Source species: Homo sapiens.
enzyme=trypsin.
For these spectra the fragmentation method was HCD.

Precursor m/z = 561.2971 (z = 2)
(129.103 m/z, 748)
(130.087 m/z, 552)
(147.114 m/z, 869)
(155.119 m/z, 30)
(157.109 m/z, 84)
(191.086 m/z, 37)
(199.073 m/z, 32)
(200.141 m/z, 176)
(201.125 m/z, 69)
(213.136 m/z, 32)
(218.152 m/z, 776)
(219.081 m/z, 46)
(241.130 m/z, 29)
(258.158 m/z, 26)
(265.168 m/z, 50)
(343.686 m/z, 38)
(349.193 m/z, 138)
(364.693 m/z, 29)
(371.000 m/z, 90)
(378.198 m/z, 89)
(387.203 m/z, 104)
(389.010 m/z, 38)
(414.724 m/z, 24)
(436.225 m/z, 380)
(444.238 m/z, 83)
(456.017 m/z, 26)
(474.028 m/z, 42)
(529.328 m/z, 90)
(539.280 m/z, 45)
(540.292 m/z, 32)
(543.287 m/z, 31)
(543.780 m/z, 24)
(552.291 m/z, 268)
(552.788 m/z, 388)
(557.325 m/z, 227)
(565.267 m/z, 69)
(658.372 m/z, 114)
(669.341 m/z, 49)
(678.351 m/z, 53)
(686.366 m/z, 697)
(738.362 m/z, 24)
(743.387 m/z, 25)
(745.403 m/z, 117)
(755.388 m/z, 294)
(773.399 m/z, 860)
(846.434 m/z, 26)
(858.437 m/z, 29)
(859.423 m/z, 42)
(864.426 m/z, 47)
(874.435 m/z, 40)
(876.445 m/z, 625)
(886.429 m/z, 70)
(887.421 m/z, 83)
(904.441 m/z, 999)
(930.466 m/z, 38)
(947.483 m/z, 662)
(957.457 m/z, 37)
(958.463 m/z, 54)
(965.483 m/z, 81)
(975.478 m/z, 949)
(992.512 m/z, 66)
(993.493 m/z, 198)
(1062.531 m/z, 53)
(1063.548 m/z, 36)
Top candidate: RTWLESMAK
Posterior probability: 0.99
Chemical formula: C49H80N14O14S | Theoretical neutral mass: 1120.5699 Da | Mass error: +8.7 ppm | Matched intensity: 89% | From protein: Dedicator of cytokinesis protein 10 (DOCK10, Q96BY6) | Taxon: Homo sapiens | Neutral mass: 1120.580 Da
Peak identities: 129.10 y1-H2O; 130.09 y1-NH3; 147.11 y1; 191.09 int(SM-CO); 200.14 y2-H2O; 201.13 y2-NH3; 218.15 y2; 219.08 int(SM); 241.13 b2-NH3; 258.16 b2; 343.69 b5²⁺; 349.19 y3; 378.20 b6-H2O²⁺; 387.20 b6²⁺; 436.23 y4; 444.24 b3; 529.33 a4; 540.29 b4-NH3; 552.29 precursor-H2O²⁺; 552.79 precursor-NH3²⁺; 557.33 b4; 565.27 y5; 658.37 a5; 669.34 b5-NH3; 678.35 y6; 686.37 b5; 745.40 a6; 755.39 b6-H2O; 773.40 b6; 876.45 a7; 886.43 b7-H2O; 887.42 b7-NH3; 904.44 b7; 947.48 a8; 965.48 y8; 975.48 b8